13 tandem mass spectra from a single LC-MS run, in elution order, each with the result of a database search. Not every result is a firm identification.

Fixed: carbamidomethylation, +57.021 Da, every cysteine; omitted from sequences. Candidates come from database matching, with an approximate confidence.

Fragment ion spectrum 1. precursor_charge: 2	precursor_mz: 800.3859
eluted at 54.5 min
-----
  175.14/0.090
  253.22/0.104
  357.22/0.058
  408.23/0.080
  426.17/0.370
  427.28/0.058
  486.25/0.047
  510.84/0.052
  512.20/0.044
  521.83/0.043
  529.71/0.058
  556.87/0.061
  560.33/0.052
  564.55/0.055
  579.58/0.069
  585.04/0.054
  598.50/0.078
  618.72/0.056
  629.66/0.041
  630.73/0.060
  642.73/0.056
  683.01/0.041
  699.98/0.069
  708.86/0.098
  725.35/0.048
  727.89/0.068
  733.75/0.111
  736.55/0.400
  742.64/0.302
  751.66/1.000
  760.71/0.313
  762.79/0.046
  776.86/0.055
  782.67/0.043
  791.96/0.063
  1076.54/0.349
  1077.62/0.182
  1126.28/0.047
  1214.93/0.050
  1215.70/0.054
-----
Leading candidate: LRSS[Phospho]PSASSSSLANR
Reliability: highly likely
Modified residues: phosphorylation on S4 | Protein match: Mannose 6-phosphate receptor-like protein 1 (MRL1, Q06815) | Protein positions: 332-346 | Measured neutral mass: 1598.757 Da | Order not shown by the fragments: L1-S3, P5-S10, S11-N14
Explained peaks:
175.14	y1
253.22	b2-NH3
357.22	b3
426.17	b4-H3PO4
427.28	b4-H3PO4 M+1
560.33	y5
751.66	precursor-H3PO4++
1076.54	y11
1077.62	y11 M+1

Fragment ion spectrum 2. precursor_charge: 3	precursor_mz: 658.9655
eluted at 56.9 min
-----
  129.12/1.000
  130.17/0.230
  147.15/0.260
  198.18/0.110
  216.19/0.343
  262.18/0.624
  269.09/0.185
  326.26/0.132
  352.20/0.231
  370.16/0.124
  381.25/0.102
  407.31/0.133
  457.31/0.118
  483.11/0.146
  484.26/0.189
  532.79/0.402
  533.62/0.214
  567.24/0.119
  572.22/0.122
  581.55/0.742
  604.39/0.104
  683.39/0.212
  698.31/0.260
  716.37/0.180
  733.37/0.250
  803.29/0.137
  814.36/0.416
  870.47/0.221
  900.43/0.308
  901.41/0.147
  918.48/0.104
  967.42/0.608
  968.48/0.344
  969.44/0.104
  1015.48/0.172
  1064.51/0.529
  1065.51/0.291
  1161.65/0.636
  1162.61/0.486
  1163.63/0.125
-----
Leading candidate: SKTS[Phospho]AQMPPPHENIDDK
Reliability: about even
Lower-ranked matches: SKT[Phospho]SAQMPPPHENIDDK (about even); S[Phospho]KTSAQMPPPHENIDDK (less likely)
The peaks do not settle the modification site.
Protein match: Ammonium transporter MEP2 (MEP2, P41948) | Protein positions: 457-473 | Measured neutral mass: 1973.875 Da
Explained peaks (best match):
129.12	y1-H2O
147.15	y1
198.18	b2-H2O
216.19	b2
262.18	y2
407.31	b8-H3PO4++
457.31	b5-H3PO4
484.26	b4 or y8++
532.79	y9++
572.22	b15+++ or y10-H2O++
581.55	y10++
604.39	y5
683.39	b6
716.37	b7-H3PO4 or y6-NH3
733.37	y6
814.36	b7
870.47	y7
967.42	y8
968.48	y8 M+1
1064.51	y9
1065.51	y9 M+1
1161.65	y10
1162.61	y10 M+1

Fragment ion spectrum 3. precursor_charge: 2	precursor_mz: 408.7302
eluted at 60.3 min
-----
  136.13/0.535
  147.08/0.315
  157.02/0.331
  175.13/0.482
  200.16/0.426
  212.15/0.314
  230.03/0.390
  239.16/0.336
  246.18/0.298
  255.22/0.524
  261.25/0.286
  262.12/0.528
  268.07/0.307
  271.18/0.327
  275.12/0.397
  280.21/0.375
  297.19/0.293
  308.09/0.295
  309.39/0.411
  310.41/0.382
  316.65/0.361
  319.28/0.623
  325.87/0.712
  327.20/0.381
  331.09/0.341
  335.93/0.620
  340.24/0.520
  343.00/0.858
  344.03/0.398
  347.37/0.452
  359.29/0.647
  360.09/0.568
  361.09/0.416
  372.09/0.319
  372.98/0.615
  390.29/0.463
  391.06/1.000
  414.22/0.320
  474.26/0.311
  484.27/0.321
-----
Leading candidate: no confident match
Measured neutral mass: 815.446 Da

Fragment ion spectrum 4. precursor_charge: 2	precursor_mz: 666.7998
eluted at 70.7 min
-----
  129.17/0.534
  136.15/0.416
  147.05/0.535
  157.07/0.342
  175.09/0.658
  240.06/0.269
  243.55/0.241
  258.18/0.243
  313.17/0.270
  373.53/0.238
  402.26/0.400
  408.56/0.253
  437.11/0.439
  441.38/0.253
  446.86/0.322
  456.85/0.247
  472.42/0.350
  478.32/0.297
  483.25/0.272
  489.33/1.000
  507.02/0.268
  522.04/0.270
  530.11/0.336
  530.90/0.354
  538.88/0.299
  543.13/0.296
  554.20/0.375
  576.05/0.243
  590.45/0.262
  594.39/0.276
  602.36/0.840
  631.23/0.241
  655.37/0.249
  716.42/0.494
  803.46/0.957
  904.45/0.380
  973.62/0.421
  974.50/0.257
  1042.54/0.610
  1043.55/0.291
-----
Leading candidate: SS[Phospho]SSTSNLSLNR
Reliability: about even
Lower-ranked matches: S[Phospho]SSSTSNLSLNR (less likely); SSSS[Phospho]TSNLSLNR (less likely); SSS[Phospho]STSNLSLNR (less likely)
The peaks do not settle the modification site.
Protein match: Regulator of calcineurin 2 (RCN2, Q12044) | Protein positions: 185-196 | Measured neutral mass: 1331.585 Da
Explained peaks (best match):
157.07	b2-H3PO4 or y1-H2O
175.09	y1
402.26	y3
489.33	y4
530.11	b5
602.36	y5
716.42	y6
803.46	y7
904.45	y8

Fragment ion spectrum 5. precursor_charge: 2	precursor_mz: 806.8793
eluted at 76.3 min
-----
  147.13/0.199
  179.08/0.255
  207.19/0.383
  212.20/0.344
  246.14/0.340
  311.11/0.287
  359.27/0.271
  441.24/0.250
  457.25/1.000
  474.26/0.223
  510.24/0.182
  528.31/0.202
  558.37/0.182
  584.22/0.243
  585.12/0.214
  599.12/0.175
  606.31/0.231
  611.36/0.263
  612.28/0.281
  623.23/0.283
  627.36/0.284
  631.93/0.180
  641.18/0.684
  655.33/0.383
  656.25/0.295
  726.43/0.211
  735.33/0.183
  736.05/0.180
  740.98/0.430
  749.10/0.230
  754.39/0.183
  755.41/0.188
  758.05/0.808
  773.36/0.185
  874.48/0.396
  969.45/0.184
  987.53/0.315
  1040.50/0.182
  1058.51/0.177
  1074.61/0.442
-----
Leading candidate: S[Phospho]FSHSITTNTPNVK
Reliability: more likely than not
Lower-ranked matches: SFS[Phospho]HSITTNTPNVK (less likely)
The peaks do not settle the modification site.
Protein match: Transcriptional regulatory protein TOD6 (TOD6, P34219) | Protein positions: 224-237 | Measured neutral mass: 1611.744 Da
Explained peaks (best match):
147.13	y1
246.14	y2
441.24	b4-H3PO4
457.25	y4
528.31	b9++ or b5-H3PO4
558.37	y5
606.31	y11++
627.36	b11++
641.18	b6-H3PO4
655.33	y6-NH3
755.41	y7-H2O
758.05	precursor-H3PO4++
773.36	y7
874.48	y8
969.45	y9-H2O
987.53	y9
1058.51	b10-H3PO4
1074.61	y10

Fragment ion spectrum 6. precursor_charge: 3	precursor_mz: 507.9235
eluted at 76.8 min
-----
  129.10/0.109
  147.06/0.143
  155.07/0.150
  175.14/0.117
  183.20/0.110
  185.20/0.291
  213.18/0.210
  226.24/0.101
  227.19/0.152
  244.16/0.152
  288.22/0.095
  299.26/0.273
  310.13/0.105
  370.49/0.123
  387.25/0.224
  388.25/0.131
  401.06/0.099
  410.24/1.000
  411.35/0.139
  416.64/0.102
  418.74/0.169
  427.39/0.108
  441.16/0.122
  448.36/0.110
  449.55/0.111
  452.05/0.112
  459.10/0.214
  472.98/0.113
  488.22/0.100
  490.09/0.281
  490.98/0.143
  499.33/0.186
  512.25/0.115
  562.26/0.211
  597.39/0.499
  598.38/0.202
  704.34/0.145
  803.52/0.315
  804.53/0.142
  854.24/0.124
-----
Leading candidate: RSS[Phospho]AQEDAPIVIR
Reliability: more likely than not
Lower-ranked matches: RS[Phospho]SAQEDAPIVIR (less likely)
The peaks do not settle the modification site.
Protein match: Bromodomain-containing factor 1 (BDF1, P35817) | Protein positions: 268-280 | Measured neutral mass: 1520.749 Da
Explained peaks (best match):
129.10	a1
175.14	y1
244.16	b2
288.22	y2
299.26	y5++
387.25	y3
418.74	b7-H2O++
597.39	y5
598.38	y5 M+1
854.24	b7

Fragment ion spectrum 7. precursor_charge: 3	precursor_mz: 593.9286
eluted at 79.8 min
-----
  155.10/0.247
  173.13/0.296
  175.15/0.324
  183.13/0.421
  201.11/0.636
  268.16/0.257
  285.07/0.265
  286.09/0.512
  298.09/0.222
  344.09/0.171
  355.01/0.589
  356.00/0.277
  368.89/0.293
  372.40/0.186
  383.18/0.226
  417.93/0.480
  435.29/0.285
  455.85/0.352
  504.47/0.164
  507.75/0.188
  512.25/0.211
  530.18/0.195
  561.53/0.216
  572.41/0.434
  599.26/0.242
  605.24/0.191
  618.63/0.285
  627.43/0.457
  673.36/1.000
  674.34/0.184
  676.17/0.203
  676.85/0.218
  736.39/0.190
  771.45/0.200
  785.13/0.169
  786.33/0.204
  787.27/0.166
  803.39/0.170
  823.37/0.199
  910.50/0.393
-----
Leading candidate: EADIDDLSSHS[Phospho]QNLR
Reliability: almost certain
Modified residues: phosphorylation on S11 | Protein match: Target of rapamycin complex 1 subunit TCO89 (TCO89, Q08921) | Protein positions: 280-294 | Measured neutral mass: 1778.764 Da | Order not shown by the fragments: E1-A2, D3-I4, D6-S9, H10-S11, Q12-L14
Explained peaks:
173.13	a2
175.15	y1
183.13	b2-H2O
201.11	b2
298.09	b3-H2O
417.93	y6++
455.85	y8-H3PO4++
512.25	y4-H2O or y9-H3PO4++
530.18	y4
599.26	y5-H3PO4
618.63	y10++
627.43	y11-H3PO4++
676.17	y11++
736.39	y6-H3PO4
803.39	b14++
823.37	y7-H3PO4

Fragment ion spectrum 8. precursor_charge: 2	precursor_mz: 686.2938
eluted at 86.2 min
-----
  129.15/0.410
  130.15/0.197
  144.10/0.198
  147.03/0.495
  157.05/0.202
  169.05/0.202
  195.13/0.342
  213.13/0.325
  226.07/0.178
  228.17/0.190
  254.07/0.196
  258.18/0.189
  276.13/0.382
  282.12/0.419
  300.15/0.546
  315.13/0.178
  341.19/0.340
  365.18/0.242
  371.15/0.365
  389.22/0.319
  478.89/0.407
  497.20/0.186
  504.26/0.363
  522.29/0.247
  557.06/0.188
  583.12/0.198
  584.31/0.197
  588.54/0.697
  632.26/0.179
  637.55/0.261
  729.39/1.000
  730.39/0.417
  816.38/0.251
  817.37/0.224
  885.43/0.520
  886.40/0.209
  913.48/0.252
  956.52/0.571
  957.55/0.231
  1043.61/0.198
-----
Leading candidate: [Acetyl]-TSS[Phospho]ASSPQDLEK
Reliability: about even
Lower-ranked matches: [Acetyl]-TSSAS[Phospho]SPQDLEK (less likely); [Acetyl]-TS[Phospho]SASSPQDLEK (less likely); [Acetyl]-TSSASS[Phospho]PQDLEK (less likely)
The peaks do not settle the modification site.
Protein match: Ammonia transport outward protein 3 (ATO3, Q12359) | Protein positions: 2-13 | Measured neutral mass: 1370.573 Da
Explained peaks (best match):
129.15	y1-H2O
144.10	b1
147.03	y1
213.13	b2-H2O
258.18	y2-H2O
276.13	y2
300.15	b3-H3PO4
365.18	y6++
371.15	b4-H3PO4
389.22	y3
504.26	y4
522.29	y10-H3PO4++
632.26	y5
637.55	precursor-H3PO4++
729.39	y6
730.39	y6 M+1
816.38	y7
885.43	b9-H3PO4
1043.61	y10-H3PO4

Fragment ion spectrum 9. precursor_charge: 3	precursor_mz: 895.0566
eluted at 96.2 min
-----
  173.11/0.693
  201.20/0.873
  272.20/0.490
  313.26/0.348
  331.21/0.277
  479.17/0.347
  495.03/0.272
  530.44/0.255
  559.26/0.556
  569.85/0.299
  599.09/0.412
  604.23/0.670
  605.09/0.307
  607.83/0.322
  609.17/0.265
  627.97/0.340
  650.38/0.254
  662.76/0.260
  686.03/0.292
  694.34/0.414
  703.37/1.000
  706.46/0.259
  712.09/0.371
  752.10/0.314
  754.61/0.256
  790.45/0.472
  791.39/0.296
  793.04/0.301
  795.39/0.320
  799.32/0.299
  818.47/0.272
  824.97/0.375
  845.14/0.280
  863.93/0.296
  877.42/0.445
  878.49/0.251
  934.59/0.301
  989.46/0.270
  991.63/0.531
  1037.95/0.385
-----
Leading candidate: TVAADQSATAPS[Phospho]S[Phospho]PTM[Oxidation]NSSVTTINR
Reliability: less likely
Lower-ranked matches: TVAADQS[Phospho]ATAPSS[Phospho]PTM[Oxidation]NSSVTTINR (less likely); TVAADQSAT[Phospho]APSS[Phospho]PTM[Oxidation]NSSVTTINR (less likely); TVAADQS[Phospho]ATAPS[Phospho]SPTM[Oxidation]NSSVTTINR (less likely)
The peaks do not settle the modification site.
Measured neutral mass: 2682.148 Da
Explained peaks (best match):
173.11	a2
201.20	b2
272.20	b3
569.85	y10++
604.23	y5
605.09	y5 M+1
703.37	y6
752.10	y13++
790.45	y7
791.39	y7 M+1
877.42	y8
878.49	y8 M+1
991.63	y9 or b20-H3PO4++

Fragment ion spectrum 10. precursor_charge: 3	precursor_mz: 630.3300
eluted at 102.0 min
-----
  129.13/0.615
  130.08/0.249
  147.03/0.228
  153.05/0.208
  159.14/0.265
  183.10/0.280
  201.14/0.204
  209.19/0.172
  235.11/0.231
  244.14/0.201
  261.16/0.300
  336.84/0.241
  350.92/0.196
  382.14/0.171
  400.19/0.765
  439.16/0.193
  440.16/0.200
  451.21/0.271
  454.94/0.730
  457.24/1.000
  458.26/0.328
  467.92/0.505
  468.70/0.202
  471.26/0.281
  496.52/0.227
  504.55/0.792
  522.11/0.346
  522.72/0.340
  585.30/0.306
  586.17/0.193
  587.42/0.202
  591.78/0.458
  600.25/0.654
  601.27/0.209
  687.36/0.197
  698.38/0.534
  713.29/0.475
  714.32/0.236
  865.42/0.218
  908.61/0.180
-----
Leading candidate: DFHAELST[Phospho]PLLKPVNK
Reliability: highly likely
Lower-ranked matches: DFHAELS[Phospho]TPLLKPVNK (less likely)
The peaks do not settle the modification site.
Modified residues: phosphorylation on T8 | Protein match: Homocitrate synthase, mitochondrial (LYS21, Q12122) | Protein positions: 403-418 | Measured neutral mass: 1887.968 Da | Order not shown by the fragments: D1-H3, S7-T8, P9-L10, P13-V14
Explained peaks (best match):
129.13	y1-H2O
147.03	y1
235.11	a2
244.14	y2-NH3
261.16	y2
382.14	b3-H2O
400.19	b3
439.16	y4-H2O
440.16	y4-NH3
454.94	y8++
457.24	y4
458.26	y4 M+1
471.26	b4
496.52	y9-H3PO4++
585.30	y5
587.42	b10-H2O++
600.25	b5
601.27	b5 M+1
698.38	y6
713.29	b6
714.32	b6 M+1
908.61	y8

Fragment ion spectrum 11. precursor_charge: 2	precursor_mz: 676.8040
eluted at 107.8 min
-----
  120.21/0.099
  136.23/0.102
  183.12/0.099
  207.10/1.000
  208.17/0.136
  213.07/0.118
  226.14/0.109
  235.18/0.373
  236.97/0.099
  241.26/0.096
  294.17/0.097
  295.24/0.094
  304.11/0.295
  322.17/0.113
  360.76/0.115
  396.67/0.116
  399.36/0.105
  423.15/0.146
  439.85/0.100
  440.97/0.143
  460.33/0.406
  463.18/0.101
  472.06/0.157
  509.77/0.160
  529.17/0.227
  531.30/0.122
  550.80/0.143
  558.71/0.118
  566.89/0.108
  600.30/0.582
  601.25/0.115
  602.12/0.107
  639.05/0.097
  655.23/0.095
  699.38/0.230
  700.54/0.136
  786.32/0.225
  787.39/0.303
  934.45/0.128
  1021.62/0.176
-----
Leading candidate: SFSFSVAS[Phospho]PTSR
Reliability: almost certain
Modified residues: phosphorylation on S8 | Protein match: Triacylglycerol lipase 4 (TGL4, P36165) | Protein positions: 749-760 | Measured neutral mass: 1351.593 Da | Order not shown by the fragments: S1-F2, F4-S5, A7-S8, P9-R12
Explained peaks:
120.21	imm(F)
207.10	a2
235.18	b2
294.17	a3
304.11	b3-H2O
322.17	b3
399.36	y7++
460.33	y4
529.17	y5-H3PO4
600.30	y6-H3PO4
601.25	y6-H3PO4 M+1
655.23	b6
699.38	y7-H3PO4
700.54	y7-H3PO4 M+1
786.32	y8-H3PO4

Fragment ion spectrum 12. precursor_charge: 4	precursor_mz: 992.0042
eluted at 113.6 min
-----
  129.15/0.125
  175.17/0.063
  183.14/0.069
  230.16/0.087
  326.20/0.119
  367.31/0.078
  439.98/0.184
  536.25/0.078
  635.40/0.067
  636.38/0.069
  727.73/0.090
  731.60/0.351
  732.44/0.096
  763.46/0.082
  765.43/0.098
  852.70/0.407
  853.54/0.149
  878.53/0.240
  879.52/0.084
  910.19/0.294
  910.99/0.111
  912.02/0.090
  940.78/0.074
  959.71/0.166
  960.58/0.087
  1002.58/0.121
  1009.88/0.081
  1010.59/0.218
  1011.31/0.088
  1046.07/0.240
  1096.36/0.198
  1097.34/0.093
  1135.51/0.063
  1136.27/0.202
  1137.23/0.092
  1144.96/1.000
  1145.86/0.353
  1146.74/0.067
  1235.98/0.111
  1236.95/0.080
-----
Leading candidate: TKPLPVEPAS[Phospho]PS[Phospho]ISLPTATVDNQPSGQVDSRPLHIR
Reliability: about even
Lower-ranked matches: TKPLPVEPAS[Phospho]PSIS[Phospho]LPTATVDNQPSGQVDSRPLHIR (less likely); TKPLPVEPAS[Phospho]PSISLPT[Phospho]ATVDNQPSGQVDSRPLHIR (less likely)
The peaks do not settle the modification site.
Measured neutral mass: 3963.988 Da
Explained peaks (best match):
175.17	y1
230.16	b2
635.40	y5
636.38	b6
731.60	y13++
763.46	y21+++
765.43	b7
852.70	y15++
878.53	y7
879.52	y7 M+1
910.19	y16++
959.71	y17++
1002.58	b10-H3PO4
1009.88	y18++
1096.36	y20++
1135.51	y21-H2O++
1144.96	y21++

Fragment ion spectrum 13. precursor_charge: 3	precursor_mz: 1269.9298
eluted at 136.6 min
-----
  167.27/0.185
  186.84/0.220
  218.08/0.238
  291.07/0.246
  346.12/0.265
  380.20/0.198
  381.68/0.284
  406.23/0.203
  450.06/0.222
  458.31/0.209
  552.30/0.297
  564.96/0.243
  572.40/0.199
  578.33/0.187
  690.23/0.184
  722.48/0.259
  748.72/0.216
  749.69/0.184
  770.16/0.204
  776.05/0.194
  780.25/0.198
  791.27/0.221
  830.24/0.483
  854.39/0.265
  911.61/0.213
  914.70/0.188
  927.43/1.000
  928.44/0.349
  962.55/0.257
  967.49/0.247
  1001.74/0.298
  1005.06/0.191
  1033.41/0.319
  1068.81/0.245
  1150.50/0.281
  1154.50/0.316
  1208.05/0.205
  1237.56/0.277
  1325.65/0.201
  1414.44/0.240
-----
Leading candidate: no confident match
Measured neutral mass: 3806.768 Da

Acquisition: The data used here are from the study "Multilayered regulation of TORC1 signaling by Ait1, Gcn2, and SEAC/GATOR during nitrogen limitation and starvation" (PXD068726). In terms of species, the sample is from Saccharomyces cerevisiae. The study examines how the TORC1 regulators Ait1, Gcn2 and SEAC/GATOR tune TORC1 signalling in budding yeast as cells shift from glutamine to proline medium and then to complete nitrogen starvation. Phosphoproteomics, with total protein measured from the enrichment flow-through, is compared across mutant strains and nitrogen conditions. Protease used: trypsin. Instrument | Orbitrap Fusion Lumos. The fragment scans are low resolution (about ±0.5 m/z).